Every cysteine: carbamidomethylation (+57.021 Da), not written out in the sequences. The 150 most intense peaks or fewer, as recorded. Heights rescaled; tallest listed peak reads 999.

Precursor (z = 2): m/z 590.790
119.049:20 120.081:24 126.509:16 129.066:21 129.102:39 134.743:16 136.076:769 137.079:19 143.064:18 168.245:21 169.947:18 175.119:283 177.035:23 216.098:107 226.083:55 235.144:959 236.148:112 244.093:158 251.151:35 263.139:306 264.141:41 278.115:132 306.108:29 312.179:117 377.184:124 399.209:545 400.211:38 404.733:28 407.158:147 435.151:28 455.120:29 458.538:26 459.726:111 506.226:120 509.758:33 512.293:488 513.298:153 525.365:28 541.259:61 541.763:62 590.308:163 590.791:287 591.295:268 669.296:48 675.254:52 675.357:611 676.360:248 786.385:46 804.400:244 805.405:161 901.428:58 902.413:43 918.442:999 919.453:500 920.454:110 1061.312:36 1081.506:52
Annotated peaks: immonium Y 136.076; immonium Y M+1 137.079; y1 175.119; int. NE-CO 216.098; int. NE-H2O 226.083; a2 235.144; a2 M+1 236.148; int. NE 244.093; b2 263.139; b2 M+1 264.141; int. YN 278.115; y2 312.179; b3 377.184; y3 399.209; y3 M+1 400.211; int. YNE 407.158; y7++ 459.726; b4 506.226; y4 512.293; y4 M+1 513.298; y8++ 541.259; y8++ M+1 541.763; prec++ 590.791; prec++ M+1 591.295; b5 669.296; y5 675.357; y5 M+1 676.360; y6-H2O 786.385; y6 804.400; y6 M+1 805.405; y7-NH3 901.428; y7 918.442; y7 M+1 919.453; y7 M+2 920.454; y8 1081.506
Candidate: VYNEYISHR [0.99]
PTMs: none; Intensity explained: 92%; Bonds covered: 8 of 8; Protein match: DNA/RNA-binding protein KIN17 (KIN, O60870); Order taken from the database: none

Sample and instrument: Species of origin: Homo sapiens. Fragmentation was carried out by HCD.